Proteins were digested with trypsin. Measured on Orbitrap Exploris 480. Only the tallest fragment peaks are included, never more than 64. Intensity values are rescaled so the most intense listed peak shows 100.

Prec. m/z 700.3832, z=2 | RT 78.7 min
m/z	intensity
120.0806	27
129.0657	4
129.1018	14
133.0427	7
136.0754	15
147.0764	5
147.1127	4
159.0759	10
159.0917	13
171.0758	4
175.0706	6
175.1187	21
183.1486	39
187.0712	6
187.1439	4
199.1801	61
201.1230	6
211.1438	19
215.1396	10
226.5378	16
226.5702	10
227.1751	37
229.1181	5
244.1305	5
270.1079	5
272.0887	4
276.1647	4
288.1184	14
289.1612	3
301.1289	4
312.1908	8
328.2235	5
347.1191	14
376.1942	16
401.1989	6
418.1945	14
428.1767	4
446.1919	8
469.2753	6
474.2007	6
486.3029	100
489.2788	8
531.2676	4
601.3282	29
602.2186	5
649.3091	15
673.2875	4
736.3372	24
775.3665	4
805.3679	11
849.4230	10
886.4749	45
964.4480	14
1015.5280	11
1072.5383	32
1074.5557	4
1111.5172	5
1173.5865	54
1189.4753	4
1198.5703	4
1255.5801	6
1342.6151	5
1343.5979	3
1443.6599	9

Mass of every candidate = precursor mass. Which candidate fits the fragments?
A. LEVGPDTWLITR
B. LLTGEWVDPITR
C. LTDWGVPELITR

Pick B, LLTGEWVDPITR. b and y ions matched in the spectrum: 2 for A, 10 for B and 3 for C.

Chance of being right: 0.99
Fragment ions: int TG = 159.0759, immonium W = 159.0917, y1 = 175.1187, int PI-28 = 183.1486, int GE = 187.0712, int LT-28 = 187.1439, a2 = 199.1801, int PI = 211.1438, int LT = 215.1396, b2 = 227.1751, int TGE-18 = 270.1079, y2 = 276.1647, int TGE = 288.1184, int PIT = 312.1908, b3 = 328.2235, int LTGE = 401.1989, y4-17 = 469.2753, int TGEW = 474.2007, y4 = 486.3029, y5 = 601.3282, y7 = 886.4749, y8 = 1015.5280, y9 = 1072.5383, y10 = 1173.5865